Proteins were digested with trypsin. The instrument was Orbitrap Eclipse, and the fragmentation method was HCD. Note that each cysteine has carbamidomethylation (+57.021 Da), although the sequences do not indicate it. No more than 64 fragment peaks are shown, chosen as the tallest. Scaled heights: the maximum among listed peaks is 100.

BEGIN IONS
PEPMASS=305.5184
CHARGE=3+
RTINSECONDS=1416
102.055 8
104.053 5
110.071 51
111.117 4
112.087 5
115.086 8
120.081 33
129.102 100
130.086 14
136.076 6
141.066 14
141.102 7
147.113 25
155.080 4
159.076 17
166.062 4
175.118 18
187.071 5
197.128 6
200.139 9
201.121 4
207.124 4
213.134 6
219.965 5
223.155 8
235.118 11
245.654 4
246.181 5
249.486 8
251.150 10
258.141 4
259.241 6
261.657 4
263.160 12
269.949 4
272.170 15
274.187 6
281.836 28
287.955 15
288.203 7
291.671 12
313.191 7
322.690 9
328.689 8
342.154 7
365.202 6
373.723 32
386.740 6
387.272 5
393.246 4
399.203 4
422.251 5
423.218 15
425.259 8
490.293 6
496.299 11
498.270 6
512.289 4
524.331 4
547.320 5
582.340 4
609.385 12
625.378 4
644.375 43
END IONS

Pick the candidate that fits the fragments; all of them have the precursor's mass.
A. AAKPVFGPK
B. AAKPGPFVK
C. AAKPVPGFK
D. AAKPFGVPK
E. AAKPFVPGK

Which one? B, AAKPGPFVK. Matched fragment ions of the b and y series: 6 for A, 13 for B, 6 for C, 6 for D and 6 for E.

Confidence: confident
Ion assignments:
129.102  y1-H2O
644.375  y6
120.081  imm F
147.113  y1
130.086  y1-NH3
322.690  y6++
115.086  a2
425.259  b5
490.293  y4
197.128  y3++
498.270  int(PGPFV)
386.740  y7++
547.320  y5
246.181  y2
422.251  y8++
261.657  b6++
399.203  int(PGPF)
245.654  y4++
393.246  y3